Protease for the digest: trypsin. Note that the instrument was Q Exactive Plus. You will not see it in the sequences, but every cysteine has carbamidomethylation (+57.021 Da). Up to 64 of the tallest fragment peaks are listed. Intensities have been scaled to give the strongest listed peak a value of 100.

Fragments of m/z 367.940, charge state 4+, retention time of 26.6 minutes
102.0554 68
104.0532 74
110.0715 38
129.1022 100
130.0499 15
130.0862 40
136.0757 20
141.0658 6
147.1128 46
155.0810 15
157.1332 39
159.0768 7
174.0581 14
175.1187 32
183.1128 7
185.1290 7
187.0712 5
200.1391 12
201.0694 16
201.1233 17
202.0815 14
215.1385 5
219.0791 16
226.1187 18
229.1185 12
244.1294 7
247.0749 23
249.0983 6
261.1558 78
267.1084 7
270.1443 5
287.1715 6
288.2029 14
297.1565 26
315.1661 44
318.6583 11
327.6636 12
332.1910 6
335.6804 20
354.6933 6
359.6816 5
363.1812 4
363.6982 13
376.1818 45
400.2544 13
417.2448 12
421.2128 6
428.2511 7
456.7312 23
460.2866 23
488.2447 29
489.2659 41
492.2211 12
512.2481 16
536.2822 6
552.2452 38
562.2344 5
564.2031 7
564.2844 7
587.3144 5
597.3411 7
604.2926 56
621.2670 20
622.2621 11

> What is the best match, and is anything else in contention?
ISNIEADEHANKK
Certainty: 98%

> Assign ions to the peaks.
imm E = 102.0554; imm H = 110.0715; y1-H2O = 129.1022; y1-NH3 = 130.0862; y1 = 147.1128; b2-H2O = 183.1128; b2 = 201.1233; a3 = 287.1715; b3-H2O = 297.1565; b3 = 315.1661; y6-H2O^2+ = 354.6933; y6^2+ = 363.6982; a4 = 400.2544; y7^2+ = 421.2128; b4 = 428.2511; y8^2+ = 456.7312; y4 = 460.2866; y9-H2O^2+ = 512.2481; y5 = 597.3411

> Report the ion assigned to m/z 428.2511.
m/z 428.2511: b4, the first 4 residues (ISNI), charge 1+.

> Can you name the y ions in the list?
y1, y4, y5, y6, y7 and y8.

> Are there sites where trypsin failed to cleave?
It contains 1, located after K12.